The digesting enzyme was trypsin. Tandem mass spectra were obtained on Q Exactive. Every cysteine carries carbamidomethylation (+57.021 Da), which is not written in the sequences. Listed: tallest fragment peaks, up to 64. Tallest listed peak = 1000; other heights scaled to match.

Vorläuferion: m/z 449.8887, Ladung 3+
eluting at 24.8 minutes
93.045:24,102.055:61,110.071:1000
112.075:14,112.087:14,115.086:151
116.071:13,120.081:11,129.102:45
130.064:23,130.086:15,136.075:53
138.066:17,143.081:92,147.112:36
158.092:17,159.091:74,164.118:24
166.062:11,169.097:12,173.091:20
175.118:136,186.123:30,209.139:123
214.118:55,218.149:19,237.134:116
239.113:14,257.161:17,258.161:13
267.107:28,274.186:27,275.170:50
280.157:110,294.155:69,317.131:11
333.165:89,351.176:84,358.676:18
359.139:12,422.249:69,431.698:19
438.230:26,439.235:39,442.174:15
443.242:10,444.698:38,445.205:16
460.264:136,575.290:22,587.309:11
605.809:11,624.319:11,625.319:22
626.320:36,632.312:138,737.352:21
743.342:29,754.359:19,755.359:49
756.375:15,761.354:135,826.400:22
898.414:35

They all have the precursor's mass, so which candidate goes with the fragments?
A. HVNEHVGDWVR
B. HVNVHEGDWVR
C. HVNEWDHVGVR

HVNVHEGDWVR, option B. Matching b and y ions: 10 for A, 12 for B and 5 for C.

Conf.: 99%
Ion assignments:
102.06 → imm E
110.07 → imm H
112.09 → imm R-NH3
158.09 → y(1)-NH3
159.09 → imm W
175.12 → y(1)
186.12 → internal VN-CO
209.14 → a(2)
214.12 → internal VN
237.13 → b(2)
239.11 → internal HE-CO
257.16 → y(2)-NH3
267.11 → internal HE
274.19 → y(2)
294.16 → b(5)++
333.17 → b(3)-H2O
351.18 → b(3)
358.68 → b(6)++
443.24 → y(3)-NH3
444.70 → b(8)++
460.26 → y(3)
575.29 → y(4)
632.31 → y(5)
743.34 → y(6)-H2O
755.36 → b(7)-H2O
761.35 → y(6)
898.41 → y(7)